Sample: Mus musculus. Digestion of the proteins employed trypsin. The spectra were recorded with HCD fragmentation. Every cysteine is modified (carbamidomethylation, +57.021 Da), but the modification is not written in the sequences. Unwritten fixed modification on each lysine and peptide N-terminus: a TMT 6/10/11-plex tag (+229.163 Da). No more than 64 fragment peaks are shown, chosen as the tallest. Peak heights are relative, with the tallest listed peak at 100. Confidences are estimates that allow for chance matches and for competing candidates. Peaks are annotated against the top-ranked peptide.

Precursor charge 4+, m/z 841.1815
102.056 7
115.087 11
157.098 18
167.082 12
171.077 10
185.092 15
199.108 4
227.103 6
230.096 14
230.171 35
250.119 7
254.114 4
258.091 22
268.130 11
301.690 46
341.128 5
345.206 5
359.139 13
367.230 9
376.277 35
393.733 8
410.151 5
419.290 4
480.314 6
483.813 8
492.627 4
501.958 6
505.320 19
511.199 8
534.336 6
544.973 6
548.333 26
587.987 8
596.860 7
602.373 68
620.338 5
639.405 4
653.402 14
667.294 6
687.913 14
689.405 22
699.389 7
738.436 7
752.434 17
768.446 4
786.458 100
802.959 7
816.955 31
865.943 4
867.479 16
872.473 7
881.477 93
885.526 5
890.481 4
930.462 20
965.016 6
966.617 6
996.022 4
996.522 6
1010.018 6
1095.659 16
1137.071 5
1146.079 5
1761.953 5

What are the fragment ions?
y1 +K: 376.277
y2 +E: 505.320
y3 +P: 602.373
y3 2+: 301.690
y4 +S: 689.405
y4 2+: 345.206
y5 +P: 786.458
y5 2+: 393.733
y6 +V: 885.526
b1 +H: 367.230
b2 +I: 480.314
b3 2+ +K: 419.290
b4 +E: 966.617
b4 2+: 483.813
b5 +E: 1095.659
b5 2+: 548.333
b6 2+ +P: 596.860
b7 2+ +L: 653.402
b10 2+ +S[+79.9663]EE: 865.943
b11 2+ +E: 930.462
y5-H2O: 768.446
b8-H3PO4 2+: 687.913
b9-H3PO4 2+: 752.434
b10-H3PO4 2+: 816.955
b11-H3PO4: 1761.953
b11-H3PO4 2+: 881.477
b13-H3PO4 2+: 1010.018
internal-PS-CO: 157.098
internal-PS-H2O: 167.082
internal-PS: 185.092
internal-EP-CO: 199.108
internal-EP: 227.103
internal-PC-CO: 230.096
internal-PC: 258.091
internal-PCT-H2O: 341.128
internal-PCT: 359.139
immonium E: 102.056
cleaved tag: 230.171

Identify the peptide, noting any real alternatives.
HIKEEPLS[+79.9663]EEEPCTSTAVPSPEK, probability 0.99

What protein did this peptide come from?
Nucleolar protein 58 (Nop58, Q6DFW4), residues 502 to 524.

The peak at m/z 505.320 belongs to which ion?
The peak at m/z 505.320 is y2: the last 2 residues (EK), charge 1+.

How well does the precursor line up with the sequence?
m/z (calc) = 841.1765; error = +5.9 ppm.